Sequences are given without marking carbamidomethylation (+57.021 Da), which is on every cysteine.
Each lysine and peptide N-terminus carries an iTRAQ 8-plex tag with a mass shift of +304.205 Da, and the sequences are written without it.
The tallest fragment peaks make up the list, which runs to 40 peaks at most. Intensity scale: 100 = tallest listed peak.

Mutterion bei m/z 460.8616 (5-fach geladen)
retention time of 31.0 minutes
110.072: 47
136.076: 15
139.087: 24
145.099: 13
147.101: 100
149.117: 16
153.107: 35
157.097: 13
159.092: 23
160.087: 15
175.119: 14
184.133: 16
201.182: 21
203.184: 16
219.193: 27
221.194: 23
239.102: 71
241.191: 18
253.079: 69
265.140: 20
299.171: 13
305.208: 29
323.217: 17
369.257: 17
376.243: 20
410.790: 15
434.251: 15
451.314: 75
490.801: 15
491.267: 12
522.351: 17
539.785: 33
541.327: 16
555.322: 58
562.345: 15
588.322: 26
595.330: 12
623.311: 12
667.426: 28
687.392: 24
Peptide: KGEGEIPGLTDHSVPR - 0.90
Mods: only the fixed ones; Precursor mass error: -1.3 ppm; Cleavages seen: 7 of 15; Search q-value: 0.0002; Source protein: Small ribosomal subunit protein eS6 (C7M84_003947, A0A3R7N4Z8); Residues: 116-131; Organism: Penaeus vannamei; Neutral mass: 2299.272 Da; Order not fixed by the main ion series: G2-G4, G8-D11, H12-P15
Assignments: 110.072: imm(H), 175.119: y(1), 369.257: b(1)²⁺, 490.801: b(4)²⁺, 491.267: y(9)²⁺, 539.785: y(10)²⁺, 555.322: b(5)²⁺, 595.330: y(5)

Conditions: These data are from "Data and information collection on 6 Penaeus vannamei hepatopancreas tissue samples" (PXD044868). Source organism: Penaeus vannamei. Sample conditions: material: hepatopancreas; treatment: white spot syndrome virus infection; time: 12 h post infection. Proteins were subjected to digestion with trypsin. The data come from Q Exactive HF.